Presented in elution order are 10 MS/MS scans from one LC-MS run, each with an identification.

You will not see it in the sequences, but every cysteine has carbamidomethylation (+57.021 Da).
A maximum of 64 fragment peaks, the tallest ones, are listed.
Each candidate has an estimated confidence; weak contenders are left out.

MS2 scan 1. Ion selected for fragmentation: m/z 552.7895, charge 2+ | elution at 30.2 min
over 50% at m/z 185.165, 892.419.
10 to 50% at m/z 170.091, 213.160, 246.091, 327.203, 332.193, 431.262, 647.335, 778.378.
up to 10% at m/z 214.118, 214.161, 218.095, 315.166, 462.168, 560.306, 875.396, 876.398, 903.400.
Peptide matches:
1. LVNMSEVNAK	0.99
Mods: none
Formula: C46H81N13O16S
Bond coverage: 6 of 9
Order not shown by the fragments: L1-V2, N8-K10
Peak labels: a2 = 185.165; b2 = 213.160; int(VN) = 214.118; int(NM-CO) = 218.095; int(NM) = 246.091; y3-NH3 = 315.166; b3 = 327.203; y3 = 332.193; y4 = 431.262; int(NMSE) = 462.168; y5 = 560.306; y6 = 647.335; y7 = 778.378; y8-NH3 = 875.396; y8 = 892.419

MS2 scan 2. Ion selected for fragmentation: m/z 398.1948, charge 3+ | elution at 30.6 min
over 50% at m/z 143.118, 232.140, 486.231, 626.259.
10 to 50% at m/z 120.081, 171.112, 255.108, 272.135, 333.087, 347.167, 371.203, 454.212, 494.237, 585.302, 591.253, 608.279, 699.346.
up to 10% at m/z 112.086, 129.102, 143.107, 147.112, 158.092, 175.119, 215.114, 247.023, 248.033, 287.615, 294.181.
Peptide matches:
1. DRVDVNFDGR	0.99
Mods: none
Formula: C49H77N17O18
Bond coverage: 8 of 9
Order not shown by the fragments: D1-R2
Peak labels: Imm-R-NH3 = 112.086; Imm-F = 120.081; y1-NH3 = 158.092; y1 = 175.119; y2-NH3 = 215.114; y2 = 232.140; b2-NH3 = 255.108; b2 = 272.135; y3 = 347.167; b3 = 371.203; b4 = 486.231; y4 = 494.237; b5 = 585.302; y5-NH3 = 591.253; y5 = 608.279; b6 = 699.346

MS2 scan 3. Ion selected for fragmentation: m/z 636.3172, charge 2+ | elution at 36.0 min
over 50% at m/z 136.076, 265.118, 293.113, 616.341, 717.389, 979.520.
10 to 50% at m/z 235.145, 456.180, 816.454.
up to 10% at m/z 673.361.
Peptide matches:
1. YEYVTPTSGVR	0.90
Mods: none
Formula: C57H86N14O19
Bond coverage: 4 of 10
Order not shown by the fragments: Y1-E2, P6-R11
Peak labels: Imm-Y = 136.076; a2 = 265.118; b2 = 293.113; b3 = 456.180; y6 = 616.341; y7 = 717.389; y8 = 816.454; y9 = 979.520

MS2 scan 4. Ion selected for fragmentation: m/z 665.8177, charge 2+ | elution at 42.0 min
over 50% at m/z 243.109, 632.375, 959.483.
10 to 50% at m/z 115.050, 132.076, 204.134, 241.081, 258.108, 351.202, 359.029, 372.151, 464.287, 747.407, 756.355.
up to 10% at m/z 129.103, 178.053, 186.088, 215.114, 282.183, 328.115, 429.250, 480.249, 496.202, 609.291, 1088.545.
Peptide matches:
1. GGQEPDDPALFGK	0.99
Mods: none
Formula: C58H87N15O21
Bond coverage: 8 of 12
Order not shown by the fragments: P5-D6, P8-A9, G12-K13
Peak labels: b2 = 115.050; y1-H2O = 129.103; int(GQ) = 186.088; y2 = 204.134; a3 = 215.114; b3 = 243.109; int(QE) = 258.108; int(PAL) = 282.183; int(PDD) = 328.115; y3 = 351.202; b4 = 372.151; int(PALF) = 429.250; y4 = 464.287; y9^2 = 480.249; int(PDDPA) = 496.202; int(PDDPAL) = 609.291; y6 = 632.375; y7 = 747.407; y9 = 959.483

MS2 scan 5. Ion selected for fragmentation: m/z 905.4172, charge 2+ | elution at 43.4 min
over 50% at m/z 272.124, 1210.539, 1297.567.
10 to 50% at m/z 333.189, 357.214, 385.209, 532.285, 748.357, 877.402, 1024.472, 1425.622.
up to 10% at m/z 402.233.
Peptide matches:
1. VGDLQSGEFESEAQASR	0.99
Mods: none
Formula: C74H116N22O31
Bond coverage: 9 of 16
Order not shown by the fragments: V1-D3, G7-E8, S11-E12, A13-Q14, A15-R17
Peak labels: b3 = 272.124; y3 = 333.189; a4 = 357.214; b4 = 385.209; y5 = 532.285; y7 = 748.357; y8 = 877.402; y9 = 1024.472; y11 = 1210.539; y12 = 1297.567; y13 = 1425.622

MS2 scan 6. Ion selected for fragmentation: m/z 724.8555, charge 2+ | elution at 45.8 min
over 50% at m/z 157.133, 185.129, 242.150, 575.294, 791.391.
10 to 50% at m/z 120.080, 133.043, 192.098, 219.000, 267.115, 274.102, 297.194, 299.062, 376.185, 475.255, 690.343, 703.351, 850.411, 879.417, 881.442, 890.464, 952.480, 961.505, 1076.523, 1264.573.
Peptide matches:
1. ALGMDAVTSQVNDK	0.99
Mods: none
Formula: C59H101N17O23S
Bond coverage: 9 of 13
Order not shown by the fragments: A1-L2, S9-Q10, N12-K14
Peak labels: a2 = 157.133; b2 = 185.129; b3 = 242.150; y3 = 376.185; y4 = 475.255; y6 = 690.343; y7 = 791.391; y8 = 890.464; y9 = 961.505; y10 = 1076.523; y12 = 1264.573

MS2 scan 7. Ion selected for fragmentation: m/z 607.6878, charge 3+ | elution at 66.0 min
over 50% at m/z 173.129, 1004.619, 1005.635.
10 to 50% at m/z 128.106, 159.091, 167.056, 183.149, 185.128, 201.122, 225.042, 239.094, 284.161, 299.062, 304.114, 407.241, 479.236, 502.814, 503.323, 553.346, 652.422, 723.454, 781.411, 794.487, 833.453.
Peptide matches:
1. VTTVSSELPLAAVGLHVK	0.90
Mods: none
Formula: C82H141N21O25
Bond coverage: 6 of 17
Order not shown by the fragments: V1-T2, T3-L8, P9-L10, G14-K18
Peak labels: a2 = 173.129; int(LA) = 185.128; b2 = 201.122; b3-H2O = 284.161; int(SSE) = 304.114; int(VGLH) = 407.241; y10^2 = 502.814; y5 = 553.346; y6 = 652.422; y7 = 723.454; y8 = 794.487; y10 = 1004.619

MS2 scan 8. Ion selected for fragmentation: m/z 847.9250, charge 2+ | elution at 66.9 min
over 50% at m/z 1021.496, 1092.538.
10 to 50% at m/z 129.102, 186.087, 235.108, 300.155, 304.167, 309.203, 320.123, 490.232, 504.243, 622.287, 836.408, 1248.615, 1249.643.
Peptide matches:
1. LADFGVAGQLTDQMTK	0.90
Mods: none
Formula: C73H119N19O25S
Bond coverage: 7 of 15
Order not shown by the fragments: L1-D3, G8-Q9, L10-T11, D12-K16
Peak labels: y1-H2O = 129.102; int(GQ) = 186.087; b3 = 300.155; int(FGV) = 304.167; int(DFG) = 320.123; y4-NH3 = 490.232; b5 = 504.243; y5 = 622.287; y7 = 836.408; y9 = 1021.496; y10 = 1092.538; y12 = 1248.615

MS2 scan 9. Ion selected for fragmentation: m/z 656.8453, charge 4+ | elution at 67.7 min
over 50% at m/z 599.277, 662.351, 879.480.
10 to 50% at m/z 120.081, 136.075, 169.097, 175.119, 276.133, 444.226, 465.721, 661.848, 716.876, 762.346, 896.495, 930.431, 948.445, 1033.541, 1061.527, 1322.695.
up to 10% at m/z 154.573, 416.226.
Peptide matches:
1. REPTDYVSLIQPAFQPSQVVGHR	0.90
Mods: none
Formula: C117H182N34O35
Bond coverage: 7 of 22
Order not shown by the fragments: R1-D5, V7-S8, I10-Q11, P12-Q15, P16-H22
Peak labels: Imm-F = 120.081; Imm-Y = 136.075; int(PA) = 169.097; y1 = 175.119; int(FQ) = 276.133; int(QPAF) = 444.226; b8-H2O^2 = 465.721; b5 = 599.277; y12^2 = 661.848; y12^2 isotope = 662.351; y13-H2O^2 = 716.876; b6 = 762.346; y8 = 879.480; b8-H2O = 930.431; b8 = 948.445; b9 = 1061.527; y12 = 1322.695

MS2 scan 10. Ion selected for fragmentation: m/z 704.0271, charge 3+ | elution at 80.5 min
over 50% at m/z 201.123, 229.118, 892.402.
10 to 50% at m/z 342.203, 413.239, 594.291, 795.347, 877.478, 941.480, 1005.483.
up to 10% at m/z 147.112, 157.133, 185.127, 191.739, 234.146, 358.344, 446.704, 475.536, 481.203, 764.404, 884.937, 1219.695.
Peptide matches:
1. DILAVLDDHLIPSSSNGESK	0.90
Mods: none
Formula: C90H148N24O34
Bond coverage: 8 of 19
Order not shown by the fragments: D1-I2, V5-L10, S13-E18
Peak labels: y1 = 147.112; int(LA-CO) = 157.133; int(LA) = 185.127; a2 = 201.123; b2 = 229.118; y2 = 234.146; b3 = 342.203; b4 = 413.239; y9^2 = 446.704; int(LDDH) = 481.203; y8 = 795.347; y17^2 = 884.937; y9 = 892.402; y18^2 = 941.480; y10 = 1005.483

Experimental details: Conditions of this sample: organism: Medusavirus; material: purified virus particles; extract: whole virion proteins, tryptic digest; genome: AP018495. Protease for the digest: trypsin. Instrument used: Q Exactive Plus.